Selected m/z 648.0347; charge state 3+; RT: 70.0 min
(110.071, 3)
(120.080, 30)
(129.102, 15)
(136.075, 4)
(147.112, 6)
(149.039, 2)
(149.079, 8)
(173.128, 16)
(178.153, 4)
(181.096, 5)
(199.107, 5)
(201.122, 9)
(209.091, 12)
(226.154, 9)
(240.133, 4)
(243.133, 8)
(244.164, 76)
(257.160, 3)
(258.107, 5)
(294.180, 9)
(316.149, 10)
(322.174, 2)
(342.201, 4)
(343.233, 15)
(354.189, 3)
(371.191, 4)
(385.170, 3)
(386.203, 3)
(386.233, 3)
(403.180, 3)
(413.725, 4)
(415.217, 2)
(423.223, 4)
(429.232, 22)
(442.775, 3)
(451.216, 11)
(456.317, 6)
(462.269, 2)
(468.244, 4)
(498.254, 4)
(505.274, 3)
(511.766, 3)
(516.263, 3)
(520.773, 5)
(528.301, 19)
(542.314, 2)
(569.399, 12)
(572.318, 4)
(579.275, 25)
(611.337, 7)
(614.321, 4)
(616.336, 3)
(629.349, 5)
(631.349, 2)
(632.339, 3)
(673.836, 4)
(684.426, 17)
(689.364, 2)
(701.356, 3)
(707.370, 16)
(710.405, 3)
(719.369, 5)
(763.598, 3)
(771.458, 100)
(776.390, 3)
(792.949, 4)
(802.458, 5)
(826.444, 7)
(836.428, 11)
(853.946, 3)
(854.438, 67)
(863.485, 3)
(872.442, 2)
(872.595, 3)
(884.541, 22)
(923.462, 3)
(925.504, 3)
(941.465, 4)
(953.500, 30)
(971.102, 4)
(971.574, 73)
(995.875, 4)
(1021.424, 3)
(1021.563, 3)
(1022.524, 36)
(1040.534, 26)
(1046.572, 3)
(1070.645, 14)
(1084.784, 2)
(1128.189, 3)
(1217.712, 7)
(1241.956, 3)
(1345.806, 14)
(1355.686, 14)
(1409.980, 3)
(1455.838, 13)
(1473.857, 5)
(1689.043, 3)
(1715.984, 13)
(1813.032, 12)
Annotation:
F immonium	120.080
y1-H2O	129.102
y1	147.112
SI-CO internal	173.128
a2	199.107
SI internal	201.122
b2-H2O	209.091
y2-H2O	226.154
IE internal	243.133
y2	244.164
QK internal	257.160
EQ internal	258.107
ISD internal	316.149
b3-H2O	322.174
DLL internal	342.201
y3	343.233
b6-H2O²⁺	354.189
IEQ internal	371.191
EQK internal	386.203
y7²⁺	386.233
SISD internal	403.180
ISDL internal	429.232
y8²⁺	442.775
b4-H2O	451.216
y4	456.317
KFVS internal	462.269
PIEQ internal	468.244
b9-H2O²⁺	520.773
y5	569.399
b5-H2O	579.275
y6	684.426
b6-H2O	707.370
y7	771.458
y14-H2O²⁺	792.949
b7-H2O	854.438
b7	872.442
y8	884.541
b8-H2O	953.500
y9	971.574
b9-H2O	1040.534
y10	1070.645
y11	1217.712
y12	1345.806
b12-H2O	1355.686
y13-H2O	1455.838
y13	1473.857
y15	1715.984
y16	1813.032
Candidate: EPIEQKFVSISDLLVPK (confidence 0.99)
Molecular formula: C90H148N20O27
Calculated mass: 1941.0823 Da
Precursor mass error: -0.0 ppm
Cleavages seen: 15 of 16
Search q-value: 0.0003
Source protein: Rab GDP dissociation inhibitor beta (GDI2, P50397)

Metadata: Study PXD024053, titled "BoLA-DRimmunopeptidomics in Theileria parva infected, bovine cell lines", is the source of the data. In terms of species, the sample is from Bos taurus. The analysis was done without digesting the sample with a protease.